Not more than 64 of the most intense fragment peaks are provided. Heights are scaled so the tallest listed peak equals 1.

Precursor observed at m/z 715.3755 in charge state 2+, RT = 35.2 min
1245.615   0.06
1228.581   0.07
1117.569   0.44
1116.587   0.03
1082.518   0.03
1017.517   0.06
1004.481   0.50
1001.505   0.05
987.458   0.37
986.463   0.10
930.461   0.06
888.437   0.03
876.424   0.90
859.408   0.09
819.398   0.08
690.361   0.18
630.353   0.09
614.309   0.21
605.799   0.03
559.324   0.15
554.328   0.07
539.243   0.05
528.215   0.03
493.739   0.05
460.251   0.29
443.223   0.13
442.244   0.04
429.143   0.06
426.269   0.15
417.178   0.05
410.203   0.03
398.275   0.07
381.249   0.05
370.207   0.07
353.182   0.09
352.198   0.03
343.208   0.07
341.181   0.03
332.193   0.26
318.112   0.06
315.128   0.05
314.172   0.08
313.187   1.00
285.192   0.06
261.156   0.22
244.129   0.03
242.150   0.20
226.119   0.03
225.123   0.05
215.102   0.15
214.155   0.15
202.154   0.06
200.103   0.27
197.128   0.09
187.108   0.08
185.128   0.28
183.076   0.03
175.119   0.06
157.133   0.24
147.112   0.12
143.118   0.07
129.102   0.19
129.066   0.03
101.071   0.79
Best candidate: LAQLQGEMVQANK
Estimated confidence: 0.99
Mods: none; Formula: C60H104N18O20S; Mass error: -2.1 ppm; Share of listed intensity explained: 82%; Cleavages seen: 11 of 12; Measured neutral mass: 1428.736 Da; Residues whose order the peaks leave open: L1-A2
Peak identities: immonium Q (101.07), y1-H2O (129.10), y1 (147.11), a2 (157.13), b2 (185.13), int(AQ) (200.10), int(QL-CO) (214.16), int(QL) (242.15), y2-NH3 (244.13), y2 (261.16), a3 (285.19), b3 (313.19), int(QGE) (315.13), int(GEM) (318.11), y3 (332.19), int(QLQ) (370.21), a4 (398.28), y7 2+ (410.20), int(GEMV) (417.18), b4 (426.27), y4-NH3 (443.22), y4 (460.25), y9-H2O 2+ (493.74), b5 (554.33), y5 (559.32), y11-H2O 2+ (614.31), y6 (690.36), y7 (819.40), y8 (876.42), y9-H2O (986.46), y9-NH3 (987.46), y9 (1004.48), y10 (1117.57), y11 (1245.62)

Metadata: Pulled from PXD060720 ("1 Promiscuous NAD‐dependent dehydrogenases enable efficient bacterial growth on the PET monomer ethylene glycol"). organism=Paracoccus denitrificans SD1. Experimental condition: material: cells. enzyme=trypsin. Spectra were acquired by HCD fragmentation; the instrument was Orbitrap Exploris 480.